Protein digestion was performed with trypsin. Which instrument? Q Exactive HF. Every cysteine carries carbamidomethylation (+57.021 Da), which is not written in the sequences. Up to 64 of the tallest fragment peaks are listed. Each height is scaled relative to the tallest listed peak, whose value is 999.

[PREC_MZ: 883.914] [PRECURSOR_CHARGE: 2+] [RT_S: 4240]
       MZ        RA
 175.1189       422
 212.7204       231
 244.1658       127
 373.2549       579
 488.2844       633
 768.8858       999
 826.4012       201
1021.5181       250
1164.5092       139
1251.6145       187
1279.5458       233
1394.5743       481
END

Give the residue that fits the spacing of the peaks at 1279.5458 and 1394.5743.
The difference is 115.0285, which corresponds to aspartate (D), residue mass 115.0269.

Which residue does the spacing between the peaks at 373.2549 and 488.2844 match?
A gap of 115.0295 fits aspartate (D), residue mass 115.0269.

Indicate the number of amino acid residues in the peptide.
Peptide length = 15 residues.

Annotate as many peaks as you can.
y1 +R: 175.12
y3 +VV: 373.25
y4 +D: 488.28
y9: 1021.52
y11 +TE: 1251.61
y13++ +ER: 768.89
y14++ +D: 826.40
b10: 1164.51
b11 +D: 1279.55
b12 +D: 1394.57

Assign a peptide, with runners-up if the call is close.
#1 DDERTEFALSDDVVR (confidence 0.99)

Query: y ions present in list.
y1, y3, y4, y9, y11, y13 and y14.

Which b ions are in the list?
b10, b11 and b12.

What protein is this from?
FHA domain-containing protein (PWF71_14210, A0AAJ5VA24, Microbacterium maritypicum), residues 35 to 49; number of other genes with the same peptide: 2.